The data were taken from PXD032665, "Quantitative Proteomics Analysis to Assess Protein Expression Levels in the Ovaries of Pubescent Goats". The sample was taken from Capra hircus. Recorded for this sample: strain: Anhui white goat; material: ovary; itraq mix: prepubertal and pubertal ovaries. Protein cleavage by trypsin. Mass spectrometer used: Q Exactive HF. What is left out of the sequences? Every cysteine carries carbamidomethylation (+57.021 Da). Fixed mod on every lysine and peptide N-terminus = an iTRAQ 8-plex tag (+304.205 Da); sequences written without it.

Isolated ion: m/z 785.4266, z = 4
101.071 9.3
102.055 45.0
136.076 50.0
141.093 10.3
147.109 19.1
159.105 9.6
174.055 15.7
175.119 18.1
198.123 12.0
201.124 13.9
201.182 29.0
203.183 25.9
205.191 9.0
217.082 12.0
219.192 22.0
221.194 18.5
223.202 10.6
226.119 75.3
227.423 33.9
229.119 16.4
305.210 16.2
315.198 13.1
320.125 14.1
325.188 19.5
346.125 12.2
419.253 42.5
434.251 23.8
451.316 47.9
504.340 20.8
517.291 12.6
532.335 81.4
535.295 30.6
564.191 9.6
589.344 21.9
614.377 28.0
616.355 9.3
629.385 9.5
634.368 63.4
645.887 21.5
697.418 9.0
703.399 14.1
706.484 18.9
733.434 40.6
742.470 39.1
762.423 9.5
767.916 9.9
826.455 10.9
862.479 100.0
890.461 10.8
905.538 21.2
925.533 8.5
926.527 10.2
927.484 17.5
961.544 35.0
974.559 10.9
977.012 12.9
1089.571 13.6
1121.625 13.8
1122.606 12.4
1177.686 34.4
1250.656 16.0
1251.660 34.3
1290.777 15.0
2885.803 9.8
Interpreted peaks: 175.119 is y1; 706.484 is y3; 1177.686 is y8; 589.344 is y8 2+; 1290.777 is y9; 645.887 is y9 2+; 703.399 is y10 2+; 767.916 is y11 2+; 927.484 is y13 2+; 977.012 is y14 2+; 1089.571 is y16 2+; 434.251 is b1; 535.295 is b2; 634.368 is b3; 733.434 is b4; 862.479 is b5; 961.544 is b6; 517.291 is b2-H2O; 616.355 is b3-H2O; 325.188 is int(VPQ); 564.191 is int(TW(+31.99)ED); 101.071 is imm(Q); 102.055 is imm(E); 305.210 is tag ion
Possible identities:
1. ETVVEVPQVTW(+31.99)EDIGGLEDVKR (85%)
Mods: dioxidation on W11 | Chemical formula: C124[13C]14H224N34[15N]2O46 | Intensity explained: 41% | Cleavages seen: 14 of 21 | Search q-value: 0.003 | Neutral mass: 3137.677 Da | Stretches of unproven order: P7-Q8, T10-W11, G15-D19, V20-K21